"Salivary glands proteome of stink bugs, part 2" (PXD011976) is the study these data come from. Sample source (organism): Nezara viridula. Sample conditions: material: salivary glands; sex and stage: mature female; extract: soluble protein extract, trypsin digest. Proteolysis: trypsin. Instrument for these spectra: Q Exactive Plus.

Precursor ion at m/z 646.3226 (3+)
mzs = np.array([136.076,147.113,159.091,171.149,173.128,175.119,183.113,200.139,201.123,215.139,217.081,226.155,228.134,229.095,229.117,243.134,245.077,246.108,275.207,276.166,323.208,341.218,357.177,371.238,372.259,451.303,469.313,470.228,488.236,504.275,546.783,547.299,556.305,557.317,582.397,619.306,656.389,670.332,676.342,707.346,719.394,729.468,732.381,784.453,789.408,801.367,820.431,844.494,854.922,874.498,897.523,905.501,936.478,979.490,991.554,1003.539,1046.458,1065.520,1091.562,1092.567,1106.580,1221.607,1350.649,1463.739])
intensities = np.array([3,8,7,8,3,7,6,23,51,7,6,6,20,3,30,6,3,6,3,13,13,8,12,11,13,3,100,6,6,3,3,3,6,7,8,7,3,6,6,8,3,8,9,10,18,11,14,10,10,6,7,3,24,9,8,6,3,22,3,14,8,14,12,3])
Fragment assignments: 147.11 -> y1; 275.21 -> y2; 372.26 -> y3; 469.31 -> y4; 582.40 -> y5; 729.47 -> y6; 844.49 -> y7; 991.55 -> y8; 1106.58 -> y9; 1221.61 -> y10; 1350.65 -> y11; 1463.74 -> y12; 732.38 -> y12++; 854.92 -> y15++; 229.12 -> b2; 451.30 -> y4-H2O; 201.12 -> a2; 215.14 -> int TL; 217.08 -> int ES; 226.16 -> int PK; 243.13 -> int LE; 245.08 -> int ED; 246.11 -> int SGT; 323.21 -> int PPK
Peptide: VESGTLEDDFDFLPPKK (0.99)
Mods: none; Formula: C88H133N19O30; Backbone bonds with an ion: 13 of 16; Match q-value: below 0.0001; Order not fixed by the main ion series: V1-E2, S3-T5